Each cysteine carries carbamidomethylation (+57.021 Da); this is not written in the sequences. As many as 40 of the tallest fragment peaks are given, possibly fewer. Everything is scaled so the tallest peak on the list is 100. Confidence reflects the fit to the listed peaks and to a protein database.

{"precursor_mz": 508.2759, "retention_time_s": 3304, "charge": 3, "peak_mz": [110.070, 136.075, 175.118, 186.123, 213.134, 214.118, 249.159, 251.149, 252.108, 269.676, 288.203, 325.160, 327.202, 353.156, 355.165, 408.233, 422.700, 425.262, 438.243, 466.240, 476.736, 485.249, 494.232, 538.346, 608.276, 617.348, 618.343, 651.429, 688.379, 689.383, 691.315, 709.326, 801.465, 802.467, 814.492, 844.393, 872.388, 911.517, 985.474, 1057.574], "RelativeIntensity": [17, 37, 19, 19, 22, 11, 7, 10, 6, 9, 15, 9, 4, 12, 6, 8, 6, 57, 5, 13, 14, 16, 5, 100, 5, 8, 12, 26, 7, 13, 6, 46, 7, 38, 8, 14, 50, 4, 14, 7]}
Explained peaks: 538.346 y4, 425.262 y3, 872.388 b9, 709.326 b8, 136.075 imm. Y, 651.429 y5, 213.134 y3++, 175.118 y1, 110.070 imm. H, 288.203 y2, 844.393 a9, 985.474 b10, 466.240 b5, 353.156 b4, 251.149 internal HL, 325.160 a4, 269.676 y4++, 408.233 y3-NH3, 814.492 y6, 1057.574 y9, 691.315 b8-H2O, 252.108 internal GGH, 355.165 b8++, 438.243 a5
Peptide call: TGGHLGADYIIHLR (high)
Modified residues: none | Error: +0.4 ppm | Explained intensity: 74% | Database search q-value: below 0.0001 | Taxon: Toxoplasma gondii | Measured neutral mass: 1521.806 Da

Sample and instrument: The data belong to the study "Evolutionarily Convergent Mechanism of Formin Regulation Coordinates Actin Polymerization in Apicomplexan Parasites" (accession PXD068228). The sample was sourced from Toxoplasma gondii ME49. Sample details: strain: ME49; extract: in-gel tryptic digest. Protein cleavage by trypsin. Spectra from Orbitrap Eclipse.